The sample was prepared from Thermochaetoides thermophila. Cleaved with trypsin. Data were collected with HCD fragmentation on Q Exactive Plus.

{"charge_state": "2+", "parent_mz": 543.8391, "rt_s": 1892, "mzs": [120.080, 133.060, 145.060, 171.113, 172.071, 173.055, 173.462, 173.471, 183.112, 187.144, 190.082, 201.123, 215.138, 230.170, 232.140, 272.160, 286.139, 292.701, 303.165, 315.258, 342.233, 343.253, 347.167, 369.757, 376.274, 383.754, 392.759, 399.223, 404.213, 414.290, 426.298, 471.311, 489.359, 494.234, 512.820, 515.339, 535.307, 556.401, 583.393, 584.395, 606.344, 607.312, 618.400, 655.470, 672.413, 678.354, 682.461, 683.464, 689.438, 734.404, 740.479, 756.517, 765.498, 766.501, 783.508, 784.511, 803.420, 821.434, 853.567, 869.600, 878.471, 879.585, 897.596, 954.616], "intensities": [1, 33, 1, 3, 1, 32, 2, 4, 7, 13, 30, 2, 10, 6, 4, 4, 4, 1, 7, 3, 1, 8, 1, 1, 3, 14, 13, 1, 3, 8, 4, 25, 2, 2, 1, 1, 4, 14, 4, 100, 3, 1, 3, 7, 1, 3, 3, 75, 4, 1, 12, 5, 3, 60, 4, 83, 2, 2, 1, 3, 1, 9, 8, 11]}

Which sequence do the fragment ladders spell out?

From precursor m/z 543.8391 and charge 2+, the neutral mass comes to 1085.664 Da.

y series (read from the C-terminus; start 19.018, water plus a proton):
y1 133.060: +114.042 = N
y2 190.082: +57.022 = G
y3 303.165: +113.083 = L/I
y4 404.213: +101.048 = T
Gap from the last y ion to MH+: 682.46 = a gap of unknown composition

b ladder from the N-terminus, baseline proton = 1.007:
b1 343.253: +342.246 = L/I with the terminal +229.16
b2 414.290: +71.037 = A
b3 471.311: +57.021 = G
b4 584.395: +113.084 = L/I
b5 683.464: +99.069 = V
b6 784.511: +101.047 = T
b7 897.596: +113.085 = L/I
b8 954.616: +57.020 = G
From the last b ion to the whole peptide (MH+ - H2O): 114.04 = N

Calculated mass 1085.665 Da; matched peptide (tmt)-LAGLVTLGN. Note that the steps do not separate L from I.

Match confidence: very strong, 99%
Assigned peaks: b4 (584.395), b6 (784.511), b5 (683.464), b6-H2O (766.501), y1 (133.060), y2-NH3 (173.055), y2 (190.082), b3 (471.311), a4 (556.401), internal-TL-CO (187.144), b8 (954.616), internal-TL (215.138), b7-H2O (879.585), b7 (897.596), b1 (343.253), b2 (414.290), a5 (655.470), internal-VT-H2O (183.112), y3 (303.165), tag ion (230.170), a6 (756.517), y3-NH3 (286.139), internal-TLG (272.160), a7 (869.600), internal-GL (171.113), y4 (404.213), a1 (315.258), internal-VT (201.123), y2-H2O (172.071)